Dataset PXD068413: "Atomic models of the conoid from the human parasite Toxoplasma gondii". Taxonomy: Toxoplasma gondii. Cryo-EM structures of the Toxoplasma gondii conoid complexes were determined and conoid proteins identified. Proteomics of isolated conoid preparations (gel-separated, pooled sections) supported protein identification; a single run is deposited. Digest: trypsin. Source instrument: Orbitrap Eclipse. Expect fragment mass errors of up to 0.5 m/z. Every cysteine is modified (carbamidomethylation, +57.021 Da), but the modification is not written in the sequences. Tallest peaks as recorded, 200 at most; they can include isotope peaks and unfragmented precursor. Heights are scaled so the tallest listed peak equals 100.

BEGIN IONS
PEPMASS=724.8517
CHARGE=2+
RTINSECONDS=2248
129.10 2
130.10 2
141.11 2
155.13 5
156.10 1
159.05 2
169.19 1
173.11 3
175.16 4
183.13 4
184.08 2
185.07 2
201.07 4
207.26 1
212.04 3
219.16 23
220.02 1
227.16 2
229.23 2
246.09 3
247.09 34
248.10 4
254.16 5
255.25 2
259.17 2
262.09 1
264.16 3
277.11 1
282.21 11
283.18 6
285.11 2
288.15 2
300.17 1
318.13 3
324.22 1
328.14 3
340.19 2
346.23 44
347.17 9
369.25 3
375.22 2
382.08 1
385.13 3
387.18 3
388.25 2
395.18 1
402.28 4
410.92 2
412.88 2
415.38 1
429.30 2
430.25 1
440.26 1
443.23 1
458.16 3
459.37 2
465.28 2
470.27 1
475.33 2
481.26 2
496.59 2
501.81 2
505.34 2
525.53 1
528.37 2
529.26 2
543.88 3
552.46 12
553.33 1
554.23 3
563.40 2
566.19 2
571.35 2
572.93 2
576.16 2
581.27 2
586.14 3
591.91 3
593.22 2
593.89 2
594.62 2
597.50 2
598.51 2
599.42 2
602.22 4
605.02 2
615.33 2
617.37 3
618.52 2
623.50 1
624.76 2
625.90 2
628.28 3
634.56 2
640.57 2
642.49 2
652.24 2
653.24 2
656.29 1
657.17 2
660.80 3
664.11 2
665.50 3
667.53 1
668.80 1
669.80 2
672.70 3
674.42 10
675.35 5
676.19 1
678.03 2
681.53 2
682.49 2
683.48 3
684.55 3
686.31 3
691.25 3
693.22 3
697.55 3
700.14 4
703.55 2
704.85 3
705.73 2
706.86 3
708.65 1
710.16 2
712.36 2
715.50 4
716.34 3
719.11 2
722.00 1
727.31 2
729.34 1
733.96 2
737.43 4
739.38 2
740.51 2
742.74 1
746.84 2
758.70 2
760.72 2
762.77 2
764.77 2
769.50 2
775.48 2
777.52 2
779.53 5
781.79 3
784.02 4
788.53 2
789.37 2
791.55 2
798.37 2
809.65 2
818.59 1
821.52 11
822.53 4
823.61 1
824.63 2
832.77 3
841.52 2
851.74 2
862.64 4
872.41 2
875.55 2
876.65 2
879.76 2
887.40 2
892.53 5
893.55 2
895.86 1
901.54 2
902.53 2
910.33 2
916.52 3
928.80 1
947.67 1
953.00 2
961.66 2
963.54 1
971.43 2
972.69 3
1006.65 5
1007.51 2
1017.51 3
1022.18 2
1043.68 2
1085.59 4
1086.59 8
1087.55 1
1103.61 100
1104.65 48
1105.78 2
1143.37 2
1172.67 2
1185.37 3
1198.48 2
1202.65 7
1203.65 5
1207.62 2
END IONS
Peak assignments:
175.16 → y1 +R
375.22 → y3 +EA
617.37 → y5 +QN
674.42 → y6 +G
821.52 → y7 +F
892.53 → y8 +A
1006.65 → y9 +N
1103.61 → y10 +P
552.46 → y10²⁺
1202.65 → y11 +V
247.09 → b2 +M[Oxidation]V
346.23 → b3 +V
775.48 → b7
1203.65 → b11
599.42 → y5-H2O
1085.59 → y10-H2O
1086.59 → y10-NH3
219.16 → a2
618.52 → y5 isotope
675.35 → y6 isotope
822.53 → y7 isotope
893.55 → y8 isotope
1007.51 → y9 isotope
1087.55 → y10-NH3 isotope
1104.65 → y10 isotope
Sequence: M[Oxidation]VVPNAFGQNEAR
Probability correct: 99%
Modified residues: oxidation on M1
Formula: C61H97N19O20S
Theoretical neutral mass: 1447.6878 Da
Matched intensity: 47%
Cleavages seen: 10 of 12
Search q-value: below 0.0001
From protein: RAP domain-containing protein (TGME49_214750, S8G4E7)
Residues the ladder does not order: M1-V2, Q9-N10